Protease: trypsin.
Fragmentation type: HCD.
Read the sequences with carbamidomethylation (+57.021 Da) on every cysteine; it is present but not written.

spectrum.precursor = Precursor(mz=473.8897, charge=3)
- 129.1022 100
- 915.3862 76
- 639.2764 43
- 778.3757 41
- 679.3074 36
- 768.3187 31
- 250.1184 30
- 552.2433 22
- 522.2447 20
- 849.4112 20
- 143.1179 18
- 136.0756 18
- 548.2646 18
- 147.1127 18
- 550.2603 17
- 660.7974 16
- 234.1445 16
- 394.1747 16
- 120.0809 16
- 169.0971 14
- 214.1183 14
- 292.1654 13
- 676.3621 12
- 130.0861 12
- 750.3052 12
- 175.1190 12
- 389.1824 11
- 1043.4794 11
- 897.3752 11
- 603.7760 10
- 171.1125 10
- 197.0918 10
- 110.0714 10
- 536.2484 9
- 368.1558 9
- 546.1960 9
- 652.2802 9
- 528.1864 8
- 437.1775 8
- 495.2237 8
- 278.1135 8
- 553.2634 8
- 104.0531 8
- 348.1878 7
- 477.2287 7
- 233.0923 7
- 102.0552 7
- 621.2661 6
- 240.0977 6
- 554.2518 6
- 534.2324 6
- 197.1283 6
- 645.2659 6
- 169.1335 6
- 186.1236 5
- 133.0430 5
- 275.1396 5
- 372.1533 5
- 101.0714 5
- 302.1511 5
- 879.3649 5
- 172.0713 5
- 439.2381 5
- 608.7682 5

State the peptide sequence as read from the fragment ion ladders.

A neutral mass of 1418.647 Da follows from the precursor at m/z 473.8897 with charge 3+.

In the y series, reading runs from the C-terminus and begins at water plus a proton (19.018):
y1 147.1127: +128.0949 = K
y2 234.1445: +87.0318 = S
y3 394.1747: +160.0302 = C(+57.02)
y4 495.2237: +101.0490 = T
y5 552.2433: +57.0196 = G
y6 639.2764: +87.0331 = S
y7 768.3187: +129.0423 = E
y8 915.3862: +147.0675 = F
y9 1043.4794: +128.0932 = K
What is left from the last y ion to MH+: 376.18 = a stretch of undetermined residues

Combined: <gap 376.18>KFESGTCSK. These steps give only the mass of each gap.

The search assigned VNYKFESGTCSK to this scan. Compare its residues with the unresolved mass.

The gap of 376.18 is VNY, calculated 376.175.
Its calculated mass is 1418.650 Da, and the precursor gives 1418.647.

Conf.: 99%
Ions assigned: {"102.0552": "imm(E)", "120.0809": "imm(F)", "129.1022": "y1-H2O", "130.0861": "y1-NH3", "133.0430": "imm(C(cam))", "136.0756": "imm(Y)", "147.1127": "y1", "186.1236": "a2", "197.0918": "b2-NH3", "214.1183": "b2", "234.1445": "y2", "250.1184": "int. NY-CO", "278.1135": "int. NY", "292.1654": "int. YK", "394.1747": "y3", "495.2237": "y4", "522.2447": "y9(2+)", "534.2324": "y5-H2O", "552.2433": "y5", "603.7760": "y10(2+)", "621.2661": "y6-H2O", "639.2764": "y6", "652.2802": "y11-NH3(2+)", "660.7974": "y11(2+)", "750.3052": "y7-H2O", "768.3187": "y7", "897.3752": "y8-H2O", "915.3862": "y8", "1043.4794": "y9"}